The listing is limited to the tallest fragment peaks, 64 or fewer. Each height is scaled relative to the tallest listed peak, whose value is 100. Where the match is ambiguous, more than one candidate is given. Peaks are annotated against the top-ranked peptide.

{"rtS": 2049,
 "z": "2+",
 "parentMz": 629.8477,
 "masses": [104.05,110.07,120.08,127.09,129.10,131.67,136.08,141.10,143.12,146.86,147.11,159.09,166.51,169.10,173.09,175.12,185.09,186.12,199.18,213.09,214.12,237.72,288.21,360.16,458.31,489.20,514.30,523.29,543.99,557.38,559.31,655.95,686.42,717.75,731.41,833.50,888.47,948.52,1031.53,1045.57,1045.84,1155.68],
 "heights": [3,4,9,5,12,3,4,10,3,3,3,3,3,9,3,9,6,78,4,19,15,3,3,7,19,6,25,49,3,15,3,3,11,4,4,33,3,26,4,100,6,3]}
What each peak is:
- y1, 175.12
- y2, 288.21
- y4, 458.31
- y5, 557.38
- y6, 686.42
- y7, 833.50
- y8, 948.52
- y9, 1045.57
- y9²⁺, 523.29
- b2, 214.12
- a2, 186.12
- int PD-CO, 185.09
- int PD, 213.09
- int PDF, 360.16
- int PDFE, 489.20
- immonium F, 120.08
Best hit: NVPDFEVGLLR
Confidence: confident, 99%
Calculated mass: 1257.6717 Da
Matched intensity: 75%
Cleavages seen: 8 of 10
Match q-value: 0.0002
Neutral mass: 1257.681 Da
Order taken from the database: N1-V2, G8-L9

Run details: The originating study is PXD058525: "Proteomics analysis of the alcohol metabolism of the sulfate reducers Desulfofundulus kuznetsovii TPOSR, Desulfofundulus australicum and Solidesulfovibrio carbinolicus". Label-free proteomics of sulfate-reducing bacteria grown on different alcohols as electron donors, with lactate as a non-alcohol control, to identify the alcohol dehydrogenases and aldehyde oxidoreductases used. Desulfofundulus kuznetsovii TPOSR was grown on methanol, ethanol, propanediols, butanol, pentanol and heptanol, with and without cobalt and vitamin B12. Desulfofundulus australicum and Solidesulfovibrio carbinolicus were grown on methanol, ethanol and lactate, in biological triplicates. The peptides result from digestion with trypsin. Acquired on Orbitrap Exploris 480 with HCD.